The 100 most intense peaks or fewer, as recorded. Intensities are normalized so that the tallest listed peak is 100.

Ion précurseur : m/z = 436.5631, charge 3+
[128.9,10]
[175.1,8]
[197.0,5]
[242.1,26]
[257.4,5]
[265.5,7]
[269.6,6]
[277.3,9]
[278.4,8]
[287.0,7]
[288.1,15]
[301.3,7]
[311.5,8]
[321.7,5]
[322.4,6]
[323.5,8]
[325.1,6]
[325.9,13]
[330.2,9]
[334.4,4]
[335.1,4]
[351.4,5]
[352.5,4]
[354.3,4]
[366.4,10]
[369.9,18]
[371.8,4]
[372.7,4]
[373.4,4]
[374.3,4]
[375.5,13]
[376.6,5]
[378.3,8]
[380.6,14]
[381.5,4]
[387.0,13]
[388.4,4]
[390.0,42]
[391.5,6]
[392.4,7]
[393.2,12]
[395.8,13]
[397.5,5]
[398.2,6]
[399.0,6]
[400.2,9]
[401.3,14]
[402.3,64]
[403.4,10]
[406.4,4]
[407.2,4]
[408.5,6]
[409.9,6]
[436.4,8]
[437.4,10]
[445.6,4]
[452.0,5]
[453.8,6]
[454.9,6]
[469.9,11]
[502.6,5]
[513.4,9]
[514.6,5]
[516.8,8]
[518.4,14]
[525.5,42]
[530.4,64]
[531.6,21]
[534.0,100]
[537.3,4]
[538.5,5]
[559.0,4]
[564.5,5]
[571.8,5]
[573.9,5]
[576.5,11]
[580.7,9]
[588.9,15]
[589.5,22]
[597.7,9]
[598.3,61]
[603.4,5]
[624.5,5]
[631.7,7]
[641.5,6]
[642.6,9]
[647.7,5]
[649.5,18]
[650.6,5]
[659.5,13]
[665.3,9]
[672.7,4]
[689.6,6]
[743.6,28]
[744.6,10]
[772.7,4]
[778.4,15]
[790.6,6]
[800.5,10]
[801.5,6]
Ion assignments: 175.1 y1+, 288.1 y2+, 401.3 y3+, 530.4 y4+, 330.2 y5++, 537.3 b4+, 325.9 b5++, 778.4 b6+, 390.0 b6++, 518.4 b9-H3PO4++, 531.6 y4+ iso1
Assignment: QK(ac)S(ph)ALQELLR (45%); alternatively (ac)-QKS(ph)ALQELLR (45%)
The peaks do not settle the modification site.

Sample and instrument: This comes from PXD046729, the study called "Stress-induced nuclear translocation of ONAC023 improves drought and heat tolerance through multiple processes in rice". Sample organism: Oryza sativa. Recorded for this sample: strain: Zhonghua 11 (japonica); material: seedlings; extract: anti-FLAG immunoprecipitation, in-gel trypsin digest. MS/MS acquired on LTQ Orbitrap Velos. Fragment tolerance: 0.5 m/z.